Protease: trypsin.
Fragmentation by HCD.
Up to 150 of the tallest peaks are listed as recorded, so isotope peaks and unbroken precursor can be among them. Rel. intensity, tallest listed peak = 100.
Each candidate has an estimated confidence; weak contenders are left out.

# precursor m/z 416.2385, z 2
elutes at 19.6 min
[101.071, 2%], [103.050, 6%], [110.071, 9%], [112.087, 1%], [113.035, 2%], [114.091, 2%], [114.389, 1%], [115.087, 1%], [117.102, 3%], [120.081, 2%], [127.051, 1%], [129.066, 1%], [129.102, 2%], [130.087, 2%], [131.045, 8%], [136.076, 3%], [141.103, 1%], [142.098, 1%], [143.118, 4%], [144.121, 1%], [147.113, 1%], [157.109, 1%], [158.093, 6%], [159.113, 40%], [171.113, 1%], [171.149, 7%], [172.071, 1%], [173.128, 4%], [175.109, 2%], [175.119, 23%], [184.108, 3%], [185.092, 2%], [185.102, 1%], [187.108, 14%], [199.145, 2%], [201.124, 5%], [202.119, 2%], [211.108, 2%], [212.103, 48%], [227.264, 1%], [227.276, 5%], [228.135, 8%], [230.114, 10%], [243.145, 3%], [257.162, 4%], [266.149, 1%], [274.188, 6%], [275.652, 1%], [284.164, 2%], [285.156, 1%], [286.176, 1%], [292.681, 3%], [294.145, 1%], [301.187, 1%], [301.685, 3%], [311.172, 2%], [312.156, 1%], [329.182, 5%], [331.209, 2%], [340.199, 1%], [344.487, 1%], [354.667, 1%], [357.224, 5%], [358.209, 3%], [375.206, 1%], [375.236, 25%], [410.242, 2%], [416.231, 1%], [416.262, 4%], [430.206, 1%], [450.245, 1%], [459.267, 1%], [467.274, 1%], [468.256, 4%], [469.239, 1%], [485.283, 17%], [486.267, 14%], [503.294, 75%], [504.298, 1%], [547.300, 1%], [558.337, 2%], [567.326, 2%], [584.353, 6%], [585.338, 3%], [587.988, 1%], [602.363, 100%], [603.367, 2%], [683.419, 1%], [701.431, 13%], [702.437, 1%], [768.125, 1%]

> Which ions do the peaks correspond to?
175.119 y1 | 274.188 y2 | 375.236 y3 | 503.294 y4 | 602.363 y5 | 301.685 y5^2 | 701.431 y6 | 131.045 b1 | 230.114 b2 | 329.182 b3 | 157.109 y1-H2O | 158.093 y1-NH3 | 257.162 y2-NH3 | 357.224 y3-H2O | 358.209 y3-NH3 | 485.283 y4-H2O | 486.267 y4-NH3 | 243.145 y4-H2O^2 | 584.353 y5-H2O | 585.338 y5-NH3 | 292.681 y5-H2O^2 | 683.419 y6-H2O | 212.103 b2-H2O | 311.172 b3-H2O | 103.050 a1 | 202.119 a2 | 301.187 a3 | 171.149 internal VV-CO | 173.128 internal TV-CO | 199.145 internal VV | 201.124 internal TV | 228.135 internal VQ | 101.071 immonium Q | 112.087 immonium R-NH3 | 504.298 y4 isotope | 603.367 y5 isotope | 702.437 y6 isotope

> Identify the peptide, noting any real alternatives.
(carb)-SVVQTVR, high

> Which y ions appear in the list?
y1, y2, y3, y4, y5 and y6.

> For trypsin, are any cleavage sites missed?
No, none.

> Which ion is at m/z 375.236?
m/z 375.236 is labelled y3, which refers to the last 3 residues (TVR), charge 1+.

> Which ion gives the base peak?
The ion y5 gives the peak at m/z 602.363; it corresponds to the last 5 residues (VQTVR), charge 1+.